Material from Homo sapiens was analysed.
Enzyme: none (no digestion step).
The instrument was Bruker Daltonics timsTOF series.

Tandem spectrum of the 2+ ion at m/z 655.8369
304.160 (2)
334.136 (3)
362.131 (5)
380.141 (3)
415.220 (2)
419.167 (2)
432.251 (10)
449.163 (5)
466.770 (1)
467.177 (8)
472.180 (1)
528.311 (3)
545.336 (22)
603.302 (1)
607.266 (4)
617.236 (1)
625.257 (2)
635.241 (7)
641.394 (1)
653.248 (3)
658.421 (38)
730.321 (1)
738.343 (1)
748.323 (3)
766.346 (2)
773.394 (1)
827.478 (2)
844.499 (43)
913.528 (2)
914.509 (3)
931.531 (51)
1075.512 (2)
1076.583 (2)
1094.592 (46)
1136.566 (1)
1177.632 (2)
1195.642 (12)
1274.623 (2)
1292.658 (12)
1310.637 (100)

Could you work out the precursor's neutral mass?
From (m/z − 1.00728) × 2 we get 1309.659 Da.

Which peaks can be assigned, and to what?
304.160 → y2 +ER
432.251 → y3 +K
545.336 → y4 +L
658.421 → y5 +L
844.499 → y6 +W
931.531 → y7 +S
1094.592 → y8 +Y
1195.642 → y9 +T
380.141 → b3 +DTY
467.177 → b4 +S
653.248 → b5 +W
766.346 → b6 +L
1136.566 → b9 +LKE
415.220 → y3-NH3
528.311 → y4-NH3
641.394 → y5-NH3
827.478 → y6-NH3
913.528 → y7-H2O
914.509 → y7-NH3
1076.583 → y8-H2O
1177.632 → y9-H2O
362.131 → b3-H2O
449.163 → b4-H2O
635.241 → b5-H2O
748.323 → b6-H2O
625.257 → a5
738.343 → a6

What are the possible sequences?
DTYSWLLKER [0.99]

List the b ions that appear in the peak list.
b3, b4, b5, b6 and b9.

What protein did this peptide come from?
Interferon-induced GTP-binding protein Mx1 (MX1, P20591), residues 624 to 633.